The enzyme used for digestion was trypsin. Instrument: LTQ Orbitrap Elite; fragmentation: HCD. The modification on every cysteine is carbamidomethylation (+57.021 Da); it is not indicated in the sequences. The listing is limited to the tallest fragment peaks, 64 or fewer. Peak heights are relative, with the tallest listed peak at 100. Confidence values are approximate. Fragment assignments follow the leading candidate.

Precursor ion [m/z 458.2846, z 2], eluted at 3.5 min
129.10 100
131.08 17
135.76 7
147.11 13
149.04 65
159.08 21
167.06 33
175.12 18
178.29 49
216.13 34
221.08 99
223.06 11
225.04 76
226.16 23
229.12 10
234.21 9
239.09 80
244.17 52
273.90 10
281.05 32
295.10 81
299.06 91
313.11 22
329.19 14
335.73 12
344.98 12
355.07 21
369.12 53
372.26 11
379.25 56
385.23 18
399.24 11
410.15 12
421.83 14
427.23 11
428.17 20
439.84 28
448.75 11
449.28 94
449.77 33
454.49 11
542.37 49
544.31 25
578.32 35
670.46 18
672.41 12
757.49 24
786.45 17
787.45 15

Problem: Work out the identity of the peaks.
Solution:
147.11  y1
244.17  y2
372.26  y3
542.37  y5
670.46  y6
335.73  y6++
757.49  y7
379.25  y7++
159.08  b2
544.31  b6
672.41  b7
385.23  b8++
129.10  y1-H2O
226.16  y2-H2O
427.23  b5-H2O
131.08  a2
449.28  precursor-H2O++
449.77  precursor-NH3++

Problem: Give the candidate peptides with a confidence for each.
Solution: SASKAVKPK
Probability correct: 99%